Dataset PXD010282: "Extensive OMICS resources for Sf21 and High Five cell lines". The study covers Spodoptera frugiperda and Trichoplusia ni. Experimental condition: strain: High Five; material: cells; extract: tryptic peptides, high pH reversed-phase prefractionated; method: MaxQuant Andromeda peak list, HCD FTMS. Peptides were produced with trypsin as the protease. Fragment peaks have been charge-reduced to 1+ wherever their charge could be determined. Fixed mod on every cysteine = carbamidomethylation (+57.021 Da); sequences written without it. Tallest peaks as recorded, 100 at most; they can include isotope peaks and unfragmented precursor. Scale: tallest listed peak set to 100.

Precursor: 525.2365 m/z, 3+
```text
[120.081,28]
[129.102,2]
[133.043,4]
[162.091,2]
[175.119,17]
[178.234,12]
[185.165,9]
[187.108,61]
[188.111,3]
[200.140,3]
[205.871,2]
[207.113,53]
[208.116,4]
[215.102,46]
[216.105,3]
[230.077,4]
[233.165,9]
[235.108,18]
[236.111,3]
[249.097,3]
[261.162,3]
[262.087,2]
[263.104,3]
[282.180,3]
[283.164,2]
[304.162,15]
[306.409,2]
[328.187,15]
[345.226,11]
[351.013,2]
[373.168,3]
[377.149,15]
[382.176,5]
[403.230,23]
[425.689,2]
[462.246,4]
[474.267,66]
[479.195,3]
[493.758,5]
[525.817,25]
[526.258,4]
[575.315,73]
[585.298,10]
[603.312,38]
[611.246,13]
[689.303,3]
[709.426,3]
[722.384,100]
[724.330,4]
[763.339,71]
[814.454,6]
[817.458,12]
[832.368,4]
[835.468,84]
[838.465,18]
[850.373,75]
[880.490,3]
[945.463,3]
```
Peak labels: y1 (175.119), y2 (304.162), y3 (403.230), y4 (474.267), y5 (603.312), y6 (763.339), y7 (850.373), y7^2 (425.689), b2 (235.108), b3 (382.176), b5 (611.246), b6 (724.330), y5-18 (585.298), y6-18^2 (373.168), y7-18 (832.368), b4-18 (479.195), a2 (207.113), DN internal (230.077), FD internal (263.104), imm(F) (120.081), imm(C(cam)) (133.043), a2 iso1 (208.116), b2 iso1 (236.111)
Hits:
1) SFFDNISCEAVER: 0.99
Monoisotopic mass: 1572.6879 Da; Explained intensity: 46%; Stretches of unproven order: S1-F2, D4-N5